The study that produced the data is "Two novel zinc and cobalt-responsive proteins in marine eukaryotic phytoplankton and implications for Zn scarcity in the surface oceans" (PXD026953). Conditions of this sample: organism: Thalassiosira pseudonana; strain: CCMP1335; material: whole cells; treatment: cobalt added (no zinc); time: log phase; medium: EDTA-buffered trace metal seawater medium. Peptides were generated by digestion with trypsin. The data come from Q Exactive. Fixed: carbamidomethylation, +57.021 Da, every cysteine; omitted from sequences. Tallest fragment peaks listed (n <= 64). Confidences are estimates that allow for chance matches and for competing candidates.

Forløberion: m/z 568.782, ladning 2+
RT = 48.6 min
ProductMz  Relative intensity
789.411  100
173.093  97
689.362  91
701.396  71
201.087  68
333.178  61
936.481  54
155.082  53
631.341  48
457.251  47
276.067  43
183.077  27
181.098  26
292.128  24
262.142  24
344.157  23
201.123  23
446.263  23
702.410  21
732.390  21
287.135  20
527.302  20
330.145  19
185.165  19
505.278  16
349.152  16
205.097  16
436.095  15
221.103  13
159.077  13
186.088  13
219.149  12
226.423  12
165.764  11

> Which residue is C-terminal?
K, lysine.

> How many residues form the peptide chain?
11 residues long.

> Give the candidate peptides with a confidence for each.
EAFGTNAIADK 99%

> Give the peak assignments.
159.077: GT internal | 173.093: a2 | 183.077: b2-H2O | 186.088: NA internal | 201.087: b2 | 205.097: FG internal | 262.142: y2 | 287.135: TNA internal | 330.145: b3-H2O | 333.178: y3 | 344.157: GTNA internal | 446.263: y4 | 631.341: y6 | 732.390: y7 | 789.411: y8 | 936.481: y9